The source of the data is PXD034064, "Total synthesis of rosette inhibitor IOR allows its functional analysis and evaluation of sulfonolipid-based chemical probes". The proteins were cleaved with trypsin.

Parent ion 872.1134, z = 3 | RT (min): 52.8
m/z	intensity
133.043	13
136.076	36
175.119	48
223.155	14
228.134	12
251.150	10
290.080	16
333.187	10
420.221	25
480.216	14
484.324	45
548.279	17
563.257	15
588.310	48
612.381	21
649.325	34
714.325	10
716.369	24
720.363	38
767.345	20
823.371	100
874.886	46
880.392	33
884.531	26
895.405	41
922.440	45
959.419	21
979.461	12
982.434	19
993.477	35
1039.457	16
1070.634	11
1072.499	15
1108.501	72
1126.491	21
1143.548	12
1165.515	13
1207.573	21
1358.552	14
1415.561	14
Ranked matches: {"TM[Oxidation]SQHISSAIAQSGESVTK[Carbamyl]QPLVR": 0.35}
Observed mass: 2613.318 Da
Ions assigned: 175.12 [y1], 484.32 [y4], 612.38 [y5], 884.53 [y7], 1070.63 [y9], 714.33 [b6], 959.42 [b9], 480.22 [b9^2], 1072.50 [b10], 1143.55 [b11], 993.48 [b19-17^2]